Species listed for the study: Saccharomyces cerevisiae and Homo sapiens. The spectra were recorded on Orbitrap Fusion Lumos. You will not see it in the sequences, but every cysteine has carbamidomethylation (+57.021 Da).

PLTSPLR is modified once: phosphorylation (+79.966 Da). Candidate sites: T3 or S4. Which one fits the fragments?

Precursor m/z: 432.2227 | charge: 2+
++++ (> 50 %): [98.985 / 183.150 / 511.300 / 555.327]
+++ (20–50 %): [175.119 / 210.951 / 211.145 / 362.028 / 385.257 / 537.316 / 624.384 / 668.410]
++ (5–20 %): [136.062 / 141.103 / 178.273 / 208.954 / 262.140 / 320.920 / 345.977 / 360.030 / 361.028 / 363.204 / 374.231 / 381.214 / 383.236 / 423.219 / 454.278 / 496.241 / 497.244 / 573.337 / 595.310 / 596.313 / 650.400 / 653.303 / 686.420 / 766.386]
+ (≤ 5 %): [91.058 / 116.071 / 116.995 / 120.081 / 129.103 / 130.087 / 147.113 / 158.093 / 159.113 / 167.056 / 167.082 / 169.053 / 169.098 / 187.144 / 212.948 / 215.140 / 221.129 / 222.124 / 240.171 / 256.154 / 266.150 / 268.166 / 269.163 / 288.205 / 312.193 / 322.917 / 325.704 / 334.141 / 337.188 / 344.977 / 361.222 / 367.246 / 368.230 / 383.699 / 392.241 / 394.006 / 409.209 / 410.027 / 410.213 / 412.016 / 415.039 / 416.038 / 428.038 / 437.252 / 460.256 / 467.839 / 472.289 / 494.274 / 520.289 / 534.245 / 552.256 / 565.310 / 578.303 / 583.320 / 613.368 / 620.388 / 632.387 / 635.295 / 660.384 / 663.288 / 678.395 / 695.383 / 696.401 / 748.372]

It is on S4, making the peptide PLTS(ph)PLR. The ions b3 at 312.193 and y4 at 552.256 fit S4 and not T3.

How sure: high, 99%
Fragment matches: a2 (183.150) | y5-H3PO4 (555.327) | y3 (385.257) | y6-H3PO4 (668.410) | b2 (211.145) | y1 (175.119) | y6 (766.386) | y4-H3PO4 (454.278) | y5 (653.303) | precursor-H3PO4++ (383.236) | b4-H3PO4 (381.214) | precursor-H2O++ (423.219) | y4 (552.256) | b3 (312.193) | y3-NH3 (368.230) | y4-H2O (534.245) | y1-NH3 (158.093) | int LT (215.140) | y6++ (383.699) | y3-H2O (367.246) | y6-H2O (748.372) | int LT-CO (187.144) | y2 (288.205) | y5-H2O (635.295)